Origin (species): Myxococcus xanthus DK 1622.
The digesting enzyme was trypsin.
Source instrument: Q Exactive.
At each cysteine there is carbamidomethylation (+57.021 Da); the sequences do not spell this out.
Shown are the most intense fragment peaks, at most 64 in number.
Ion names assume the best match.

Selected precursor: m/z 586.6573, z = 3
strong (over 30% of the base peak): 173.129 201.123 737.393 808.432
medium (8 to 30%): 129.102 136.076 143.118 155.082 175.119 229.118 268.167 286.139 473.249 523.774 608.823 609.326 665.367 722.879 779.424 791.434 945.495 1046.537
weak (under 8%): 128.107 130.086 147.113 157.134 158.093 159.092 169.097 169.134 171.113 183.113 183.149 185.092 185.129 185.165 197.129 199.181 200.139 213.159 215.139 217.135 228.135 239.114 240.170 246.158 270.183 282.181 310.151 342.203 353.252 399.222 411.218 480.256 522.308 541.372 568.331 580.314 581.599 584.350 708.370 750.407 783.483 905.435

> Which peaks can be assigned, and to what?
{"y1": 175.119, "y2": 246.158, "y4": 522.308, "y7": 737.393, "y8": 808.432, "y9": 945.495, "y9^2+": 473.249, "y10": 1046.537, "y10^2+": 523.774, "y11^2+": 580.314, "y12^2+": 608.823, "y13^2+": 665.367, "y14^2+": 722.879, "y15^2+": 779.424, "b2": 201.123, "y1-17": 158.093, "b2-18": 183.113, "a2": 173.129, "int. LG-28": 143.118, "int. LA-28": 157.134, "int. LG": 171.113, "int. LA": 185.129, "int. LT-18": 197.129, "int. LT": 215.139, "int. ID": 229.118, "int. TH": 239.114, "int. DLG": 286.139, "int. THA": 310.151, "int. LID": 342.203, "int. IDLG": 399.222, "immonium Y": 136.076, "y12^2+ isotope": 609.326}

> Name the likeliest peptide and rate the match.
SLIDLGLTHAGASYLAR - almost certain

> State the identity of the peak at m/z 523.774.
m/z 523.774 is identified as y10^2+, representing the last 10 residues (THAGASYLAR), charge 2+.

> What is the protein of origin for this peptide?
Tetratricopeptide repeat protein (MXAN_1328, Q1DCN8), residues 133 to 149.

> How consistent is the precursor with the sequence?
A theoretical m/z of 586.6563 puts the error at +1.6 ppm.